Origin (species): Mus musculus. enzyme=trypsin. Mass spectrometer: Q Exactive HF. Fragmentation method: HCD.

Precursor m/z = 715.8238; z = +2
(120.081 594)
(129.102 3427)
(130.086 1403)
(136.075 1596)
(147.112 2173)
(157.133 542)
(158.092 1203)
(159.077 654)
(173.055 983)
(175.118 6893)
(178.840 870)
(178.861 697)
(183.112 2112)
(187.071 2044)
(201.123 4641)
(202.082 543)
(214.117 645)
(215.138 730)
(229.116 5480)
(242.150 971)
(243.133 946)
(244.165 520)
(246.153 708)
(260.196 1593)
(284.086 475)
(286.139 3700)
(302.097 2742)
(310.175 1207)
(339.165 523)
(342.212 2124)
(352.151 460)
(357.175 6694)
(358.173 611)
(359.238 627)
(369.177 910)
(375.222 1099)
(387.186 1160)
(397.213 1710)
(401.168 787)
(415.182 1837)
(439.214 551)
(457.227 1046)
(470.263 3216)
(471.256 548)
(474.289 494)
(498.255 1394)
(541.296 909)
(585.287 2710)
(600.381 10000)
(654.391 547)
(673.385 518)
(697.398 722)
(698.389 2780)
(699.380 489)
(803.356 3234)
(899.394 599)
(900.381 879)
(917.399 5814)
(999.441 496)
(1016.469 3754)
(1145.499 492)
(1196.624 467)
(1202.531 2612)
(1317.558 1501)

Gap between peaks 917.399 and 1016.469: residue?
The residue mass of valine (V) is 99.068, which matches the gap of 99.070.

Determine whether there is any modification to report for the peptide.
Negative.

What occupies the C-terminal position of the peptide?
Residue: lysine (K).

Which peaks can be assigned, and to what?
147.112 y1 +K, 310.175 y2 +Y, 498.255 y4 +TS, 585.287 y5 +S, 803.356 y7 +SM, 917.399 y8 +N, 1016.469 y9 +V, 1202.531 y11 +GE, 1317.558 y12 +D, 229.116 b2 +LD, 286.139 b3 +G, 415.182 b4 +E, 129.102 y1-H2O, 130.086 y1-NH3, 899.394 y8-H2O, 900.381 y8-NH3, 999.441 y9-NH3, 201.123 a2, 387.186 a4, 159.077 int(GE-CO), 173.055 int(DG), 187.071 int(GE), 202.082 int(NS), 214.117 int(VN), 284.086 int(DGE-H2O), 302.097 int(DGE), 352.151 int(TSY), 401.168 int(DGEV), 136.075 immonium Y

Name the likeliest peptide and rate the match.
1. LDGEVNSMSTSYK: near certain, 99%

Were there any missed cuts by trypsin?
Count: 0.